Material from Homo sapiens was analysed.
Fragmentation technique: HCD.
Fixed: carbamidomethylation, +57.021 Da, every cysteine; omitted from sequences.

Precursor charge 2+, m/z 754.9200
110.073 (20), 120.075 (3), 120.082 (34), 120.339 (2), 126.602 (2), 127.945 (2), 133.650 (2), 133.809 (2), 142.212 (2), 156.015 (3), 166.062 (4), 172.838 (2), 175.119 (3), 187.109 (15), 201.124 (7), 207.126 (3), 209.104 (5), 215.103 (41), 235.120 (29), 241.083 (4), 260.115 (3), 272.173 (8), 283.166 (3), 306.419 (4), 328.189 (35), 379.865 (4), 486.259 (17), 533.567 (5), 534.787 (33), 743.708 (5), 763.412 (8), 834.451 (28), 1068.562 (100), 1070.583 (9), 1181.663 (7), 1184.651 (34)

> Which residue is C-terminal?
Arginine (R)

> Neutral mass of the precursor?
Take the m/z, subtract 1.00728, multiply what remains by 2, and you get 1507.825 Da.

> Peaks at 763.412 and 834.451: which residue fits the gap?
With a residue mass of 71.037, alanine (A) matches the gap of 71.039.

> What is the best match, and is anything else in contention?
DVLLPHAQTYVPR
P(correct): 0.99

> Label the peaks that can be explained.
  110.073 Imm-H
  175.119 y1
  187.109 a2
  207.126 int. PH-CO
  209.104 int. HA
  215.103 b2
  235.120 int. PH
  272.173 y2
  328.189 b3
  486.259 y8^2+
  534.787 y9^2+
  763.412 y6
  834.451 y7
  1068.562 y9

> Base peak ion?
m/z 1068.562, ion y9, the last 9 residues (PHAQTYVPR), charge 1+.